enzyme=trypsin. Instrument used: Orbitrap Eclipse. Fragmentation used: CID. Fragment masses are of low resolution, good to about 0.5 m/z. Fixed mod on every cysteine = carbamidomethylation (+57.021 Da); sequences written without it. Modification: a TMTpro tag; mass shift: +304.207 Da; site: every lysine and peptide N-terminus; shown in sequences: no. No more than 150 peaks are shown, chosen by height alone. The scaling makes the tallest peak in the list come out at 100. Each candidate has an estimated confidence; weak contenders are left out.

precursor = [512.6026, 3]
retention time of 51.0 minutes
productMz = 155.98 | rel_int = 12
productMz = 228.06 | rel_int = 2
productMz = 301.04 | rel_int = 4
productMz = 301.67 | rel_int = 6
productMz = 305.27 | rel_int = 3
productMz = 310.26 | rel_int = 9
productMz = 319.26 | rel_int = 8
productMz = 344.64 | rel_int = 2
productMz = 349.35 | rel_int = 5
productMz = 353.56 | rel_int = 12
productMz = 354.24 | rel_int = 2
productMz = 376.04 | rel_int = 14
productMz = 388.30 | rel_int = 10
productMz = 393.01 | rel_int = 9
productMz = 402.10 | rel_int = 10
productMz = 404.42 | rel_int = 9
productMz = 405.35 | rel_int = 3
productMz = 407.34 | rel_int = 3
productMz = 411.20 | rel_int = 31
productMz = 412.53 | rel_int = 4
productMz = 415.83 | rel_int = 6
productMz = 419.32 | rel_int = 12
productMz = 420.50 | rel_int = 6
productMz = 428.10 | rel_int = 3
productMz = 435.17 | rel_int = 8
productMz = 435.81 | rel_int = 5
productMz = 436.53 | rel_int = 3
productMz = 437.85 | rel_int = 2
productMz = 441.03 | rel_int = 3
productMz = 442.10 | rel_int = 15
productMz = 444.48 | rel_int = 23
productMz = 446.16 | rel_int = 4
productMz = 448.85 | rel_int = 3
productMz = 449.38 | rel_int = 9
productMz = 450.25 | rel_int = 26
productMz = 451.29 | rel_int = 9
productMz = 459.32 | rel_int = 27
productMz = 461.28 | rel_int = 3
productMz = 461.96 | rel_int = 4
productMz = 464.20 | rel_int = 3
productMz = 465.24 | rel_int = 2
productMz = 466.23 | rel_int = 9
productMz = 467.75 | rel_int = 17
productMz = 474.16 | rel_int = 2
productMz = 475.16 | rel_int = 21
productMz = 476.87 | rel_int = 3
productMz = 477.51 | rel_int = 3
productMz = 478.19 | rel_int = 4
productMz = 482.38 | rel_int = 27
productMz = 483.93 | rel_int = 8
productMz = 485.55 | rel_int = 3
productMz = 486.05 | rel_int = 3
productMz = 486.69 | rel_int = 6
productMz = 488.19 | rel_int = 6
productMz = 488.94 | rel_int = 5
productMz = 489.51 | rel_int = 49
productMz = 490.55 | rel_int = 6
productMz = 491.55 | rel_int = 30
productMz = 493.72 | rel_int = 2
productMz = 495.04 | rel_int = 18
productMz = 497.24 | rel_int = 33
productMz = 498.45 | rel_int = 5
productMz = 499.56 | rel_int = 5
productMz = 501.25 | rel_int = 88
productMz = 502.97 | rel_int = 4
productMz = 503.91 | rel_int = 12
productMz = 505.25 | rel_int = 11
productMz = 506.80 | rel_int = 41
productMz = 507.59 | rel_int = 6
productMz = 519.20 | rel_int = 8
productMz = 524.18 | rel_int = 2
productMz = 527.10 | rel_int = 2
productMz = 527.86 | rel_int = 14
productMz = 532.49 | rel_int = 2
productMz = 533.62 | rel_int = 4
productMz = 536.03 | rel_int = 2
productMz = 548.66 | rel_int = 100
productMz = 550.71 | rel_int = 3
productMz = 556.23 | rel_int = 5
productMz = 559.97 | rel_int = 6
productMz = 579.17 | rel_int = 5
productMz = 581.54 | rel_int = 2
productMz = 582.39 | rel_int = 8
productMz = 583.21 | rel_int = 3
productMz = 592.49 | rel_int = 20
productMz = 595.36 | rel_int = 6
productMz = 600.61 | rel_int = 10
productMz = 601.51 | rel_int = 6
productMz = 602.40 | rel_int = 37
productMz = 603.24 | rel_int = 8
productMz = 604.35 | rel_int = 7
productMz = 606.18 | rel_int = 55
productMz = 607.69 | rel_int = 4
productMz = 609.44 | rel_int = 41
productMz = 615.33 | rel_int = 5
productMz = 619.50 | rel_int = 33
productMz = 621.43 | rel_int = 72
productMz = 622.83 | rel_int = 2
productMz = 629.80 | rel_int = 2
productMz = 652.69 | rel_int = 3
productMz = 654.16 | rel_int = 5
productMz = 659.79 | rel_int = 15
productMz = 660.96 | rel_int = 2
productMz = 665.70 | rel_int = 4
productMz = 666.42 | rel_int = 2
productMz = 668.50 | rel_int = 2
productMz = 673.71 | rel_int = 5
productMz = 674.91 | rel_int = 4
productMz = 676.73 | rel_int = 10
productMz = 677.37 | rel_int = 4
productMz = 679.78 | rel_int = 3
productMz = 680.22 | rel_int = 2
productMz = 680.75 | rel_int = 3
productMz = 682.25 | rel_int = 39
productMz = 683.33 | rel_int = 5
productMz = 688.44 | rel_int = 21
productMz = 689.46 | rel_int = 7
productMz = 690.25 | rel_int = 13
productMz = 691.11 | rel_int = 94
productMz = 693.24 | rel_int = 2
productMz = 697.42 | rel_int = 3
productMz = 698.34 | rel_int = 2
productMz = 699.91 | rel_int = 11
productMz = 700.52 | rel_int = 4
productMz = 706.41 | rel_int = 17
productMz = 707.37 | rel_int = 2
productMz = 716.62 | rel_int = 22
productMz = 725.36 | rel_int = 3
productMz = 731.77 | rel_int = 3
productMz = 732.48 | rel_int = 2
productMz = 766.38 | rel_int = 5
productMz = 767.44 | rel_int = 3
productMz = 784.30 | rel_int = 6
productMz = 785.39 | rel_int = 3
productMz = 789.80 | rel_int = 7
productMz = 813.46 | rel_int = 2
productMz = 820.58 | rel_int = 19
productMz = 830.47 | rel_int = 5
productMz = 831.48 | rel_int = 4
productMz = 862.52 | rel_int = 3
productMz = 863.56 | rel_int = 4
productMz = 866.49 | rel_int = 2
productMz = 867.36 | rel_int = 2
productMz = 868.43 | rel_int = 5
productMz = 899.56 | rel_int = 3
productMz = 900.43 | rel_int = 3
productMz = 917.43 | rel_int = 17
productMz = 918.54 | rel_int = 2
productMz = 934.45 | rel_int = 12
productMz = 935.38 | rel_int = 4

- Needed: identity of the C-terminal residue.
  H (histidine).

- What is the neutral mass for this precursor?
  1534.786 Da, from (m/z − 1.00728) × 3.

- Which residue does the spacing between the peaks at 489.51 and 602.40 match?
  Observed difference: 112.89. Matching residue: leucine or isoleucine (L/I). Residue mass: 113.08.

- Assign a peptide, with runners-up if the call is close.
  ALLNNSHYYH - 99%

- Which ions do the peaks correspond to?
  319.26 y2+ +YH | 482.38 y3+ +Y | 619.50 y4+ +H | 310.26 y4++ | 706.41 y5+ +S | 820.58 y6+ +N | 934.45 y7+ +N | 467.75 y7++ | 489.51 b2+ +AL | 602.40 b3+ +L | 716.62 b4+ +N | 527.86 b7++ +NSH | 609.44 b8++ +Y | 691.11 b9++ +Y | 600.61 b8-H2O++ | 682.25 b9-H2O++ | 506.80 precursor-H2O+++ | 490.55 b2+ isotope | 603.24 b3+ isotope | 707.37 y5+ isotope | 935.38 y7+ isotope

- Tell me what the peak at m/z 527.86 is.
  The peak at m/z 527.86 is the ion b7++, which here means the first 7 residues (ALLNNSH), charge 2+.

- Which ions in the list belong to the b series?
  b2, b3, b4, b7, b8 and b9.